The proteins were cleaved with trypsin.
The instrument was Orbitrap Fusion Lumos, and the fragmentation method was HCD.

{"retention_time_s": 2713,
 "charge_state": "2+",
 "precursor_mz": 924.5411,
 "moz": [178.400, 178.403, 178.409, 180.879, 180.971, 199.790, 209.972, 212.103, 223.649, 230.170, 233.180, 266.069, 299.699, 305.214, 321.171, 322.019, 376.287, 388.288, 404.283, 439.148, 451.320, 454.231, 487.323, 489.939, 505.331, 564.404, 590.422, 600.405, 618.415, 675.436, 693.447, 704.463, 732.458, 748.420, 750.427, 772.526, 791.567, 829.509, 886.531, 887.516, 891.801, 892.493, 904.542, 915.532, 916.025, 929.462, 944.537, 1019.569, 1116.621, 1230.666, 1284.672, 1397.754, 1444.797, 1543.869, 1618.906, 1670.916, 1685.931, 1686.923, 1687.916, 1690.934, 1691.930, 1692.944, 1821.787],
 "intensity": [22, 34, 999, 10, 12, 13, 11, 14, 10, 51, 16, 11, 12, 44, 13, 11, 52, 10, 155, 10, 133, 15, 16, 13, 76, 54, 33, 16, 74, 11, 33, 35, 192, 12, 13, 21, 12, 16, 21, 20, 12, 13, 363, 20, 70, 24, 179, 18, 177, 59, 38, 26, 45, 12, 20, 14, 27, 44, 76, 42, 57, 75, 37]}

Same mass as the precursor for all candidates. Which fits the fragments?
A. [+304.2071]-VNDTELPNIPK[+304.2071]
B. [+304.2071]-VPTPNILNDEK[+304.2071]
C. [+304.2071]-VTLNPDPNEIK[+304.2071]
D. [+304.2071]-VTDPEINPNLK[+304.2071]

The answer is C, [+304.2071]-VTLNPDPNEIK[+304.2071]. Compare the matched b and y ions: 4 for A, 4 for B, 16 for C and 7 for D.

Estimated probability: 99%
Assigned peaks:
212.103	NP internal
305.214	tag ion
376.287	a1
404.283	b1
451.320	y1
454.231	PNEI internal
487.323	b2-H2O
505.331	b2
564.404	y2
590.422	a3
600.405	b3-H2O
618.415	b3
675.436	y3-H2O
693.447	y3
704.463	a4
732.458	b4
829.509	b5
886.531	y5-H2O
887.516	y5-NH3
904.542	y5
915.532	parent-H2O^2+
916.025	parent-NH3^2+
944.537	b6
1019.569	y6
1116.621	y7
1230.666	y8
1284.672	b9
1397.754	b10
1444.797	y10